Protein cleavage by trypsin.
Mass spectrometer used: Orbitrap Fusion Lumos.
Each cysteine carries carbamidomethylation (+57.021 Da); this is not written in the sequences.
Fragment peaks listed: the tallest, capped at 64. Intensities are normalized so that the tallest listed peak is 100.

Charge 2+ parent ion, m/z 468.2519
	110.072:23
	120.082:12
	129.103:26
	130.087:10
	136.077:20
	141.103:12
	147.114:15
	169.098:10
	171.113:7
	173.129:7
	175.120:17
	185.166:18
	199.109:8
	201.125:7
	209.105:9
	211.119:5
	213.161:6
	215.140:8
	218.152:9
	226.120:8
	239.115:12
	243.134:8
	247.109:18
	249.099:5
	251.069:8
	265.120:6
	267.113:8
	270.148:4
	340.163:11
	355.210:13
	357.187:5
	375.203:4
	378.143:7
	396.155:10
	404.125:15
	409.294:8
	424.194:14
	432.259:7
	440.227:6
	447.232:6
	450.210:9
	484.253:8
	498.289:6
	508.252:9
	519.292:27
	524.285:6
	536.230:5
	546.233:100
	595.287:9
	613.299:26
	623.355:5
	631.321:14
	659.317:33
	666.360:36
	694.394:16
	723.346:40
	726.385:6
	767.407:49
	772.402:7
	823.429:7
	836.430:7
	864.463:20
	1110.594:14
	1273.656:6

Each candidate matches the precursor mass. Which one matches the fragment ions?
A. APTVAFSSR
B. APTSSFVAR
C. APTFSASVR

Selected: C, APTFSASVR. Matched b and y ions by option: 6 for A, 6 for B and 8 for C.

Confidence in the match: 0.99
Assignments: {"y1": 175.120, "y4": 432.259, "y5": 519.292, "y6": 666.360, "y7": 767.407, "y8": 864.463, "b2": 169.098, "b3": 270.148, "y7-H2O++": 375.203, "a2": 141.103, "imm. F": 120.082}
Probable second peptide in the scan: EYDRLLEEHAK/3 at m/z 468.24, with y1 147.114, y2 218.152, y3 355.210, y4 484.253, y5 613.299, y6 726.385, y9 1110.594, y10 1273.656